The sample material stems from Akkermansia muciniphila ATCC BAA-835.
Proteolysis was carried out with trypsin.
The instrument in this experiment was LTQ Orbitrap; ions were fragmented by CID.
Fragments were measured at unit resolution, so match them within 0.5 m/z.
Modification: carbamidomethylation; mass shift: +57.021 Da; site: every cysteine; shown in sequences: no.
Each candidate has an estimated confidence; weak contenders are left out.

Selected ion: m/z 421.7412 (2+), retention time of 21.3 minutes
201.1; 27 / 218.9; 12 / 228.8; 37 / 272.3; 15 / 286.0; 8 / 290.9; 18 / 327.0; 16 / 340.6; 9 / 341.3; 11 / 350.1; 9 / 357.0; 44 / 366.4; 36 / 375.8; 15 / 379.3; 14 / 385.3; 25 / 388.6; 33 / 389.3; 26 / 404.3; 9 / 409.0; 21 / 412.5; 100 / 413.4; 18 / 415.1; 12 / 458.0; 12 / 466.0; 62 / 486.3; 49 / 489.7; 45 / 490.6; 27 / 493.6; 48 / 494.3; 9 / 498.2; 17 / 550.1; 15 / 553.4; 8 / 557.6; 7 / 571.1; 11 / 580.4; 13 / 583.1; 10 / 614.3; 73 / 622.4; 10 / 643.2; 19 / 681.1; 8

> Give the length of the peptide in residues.
8 residues in total.

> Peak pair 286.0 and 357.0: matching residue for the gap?
The separation is 71.0, consistent with alanine (A) at residue mass 71.0.

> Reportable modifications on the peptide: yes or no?
No.

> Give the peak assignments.
201.1,a2
272.3,y2
286.0,b3
357.0,b4
385.3,y3
412.5,precursor-18^2+
486.3,y4
553.4,b6-18
557.6,y5
571.1,b6
614.3,y6

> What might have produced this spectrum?
DLGATIPR (prob. 0.99)

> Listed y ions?
y2, y3, y4, y5 and y6.

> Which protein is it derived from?
ATP-dependent zinc metalloprotease FtsH (ftsH, B2UMY1), residues 320 to 327.